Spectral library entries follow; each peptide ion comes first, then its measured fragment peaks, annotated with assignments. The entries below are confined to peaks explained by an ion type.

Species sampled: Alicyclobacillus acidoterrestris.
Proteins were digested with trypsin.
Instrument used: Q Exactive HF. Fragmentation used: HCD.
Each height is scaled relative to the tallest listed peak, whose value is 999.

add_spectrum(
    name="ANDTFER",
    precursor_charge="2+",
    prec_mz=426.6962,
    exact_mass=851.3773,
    mz=[120.081,158.092,169.061,175.119,186.087,189.087,202.082,217.082,221.129,230.077,249.123,277.118,284.087,286.151,287.135,301.114,304.161,385.135,434.202,451.230,534.266,535.256,552.278,649.295,650.284,667.305,763.335,764.322,781.348],
    intensity=[117,110,280,504,230,40,34,34,43,84,63,64,76,42,101,57,253,37,88,765,56,20,779,112,65,999,28,270,280],
    label=["F immonium","a2","b2-17","y1","b2","DT-28 internal","ND-28 internal","DT internal","TF-28 internal","ND internal","TF internal","FE internal","b3-17","y2-18","y2-17","b3","y2","b4-17","y3-17","y3","y4-18","y4-17","y4","y5-18","y5-17","y5","y6-18","y6-17","y6"]
)
Assignment confidence: firm